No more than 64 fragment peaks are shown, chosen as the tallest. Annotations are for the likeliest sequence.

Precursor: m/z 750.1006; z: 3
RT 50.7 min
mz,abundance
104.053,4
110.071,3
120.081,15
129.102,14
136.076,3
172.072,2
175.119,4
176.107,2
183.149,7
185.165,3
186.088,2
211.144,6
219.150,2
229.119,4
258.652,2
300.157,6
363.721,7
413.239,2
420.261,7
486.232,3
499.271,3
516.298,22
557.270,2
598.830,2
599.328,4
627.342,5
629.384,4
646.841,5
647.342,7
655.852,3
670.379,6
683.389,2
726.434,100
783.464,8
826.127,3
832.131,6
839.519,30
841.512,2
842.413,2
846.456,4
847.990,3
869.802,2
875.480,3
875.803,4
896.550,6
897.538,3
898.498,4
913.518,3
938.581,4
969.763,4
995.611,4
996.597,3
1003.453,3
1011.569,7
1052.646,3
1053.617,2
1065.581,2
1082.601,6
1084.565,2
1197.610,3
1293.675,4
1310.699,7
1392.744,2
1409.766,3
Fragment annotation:
- 175.119: y(1) +R
- 516.298: y(4) +PMI
- 258.652: y(4)^2
- 629.384: y(5) +L
- 726.434: y(6) +P
- 363.721: y(6)^2
- 839.519: y(7) +L
- 420.261: y(7)^2
- 938.581: y(8) +V
- 995.611: y(9) +G
- 229.119: b(2) +LD
- 300.157: b(3) +A
- 413.239: b(4) +L
- 670.379: b(6) +KE
- 783.464: b(7) +I
- 896.550: b(8) +L
- 1011.569: b(9) +D
- 1082.601: b(10) +A
- 598.830: b(11)^2 +N
- 627.342: b(12)^2 +G
- 1310.699: b(13) +G
- 655.852: b(13)^2
- 1409.766: b(14) +V
- 499.271: y(4)-NH3
- 1065.581: b(10)-NH3
- 1293.675: b(13)-NH3
- 646.841: b(13)-H2O^2
- 647.342: b(13)-NH3^2
- 1392.744: b(14)-NH3
- 172.072: internal-NG
- 183.149: internal-LP-CO
- 186.088: internal-AN
- 211.144: internal-LP
- 104.053: M immonium
Possible peptides: {"LDALKEILDANGGVLPLPMIR": 0.99}
Modified residues: none
Formula: C101H174N26O29S
Theoretical neutral mass: 2247.2661 Da
Error: +6.2 ppm
Intensity explained: 72%
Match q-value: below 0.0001
Precursor neutral mass: 2247.280 Da
Order not fixed by the main ion series: L1-D2, K5-E6, P18-I20

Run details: The sample was taken from Akkermansia muciniphila ATCC BAA-835. The sample was digested using trypsin. Fragmentation: HCD; instrument: Orbitrap Exploris 480.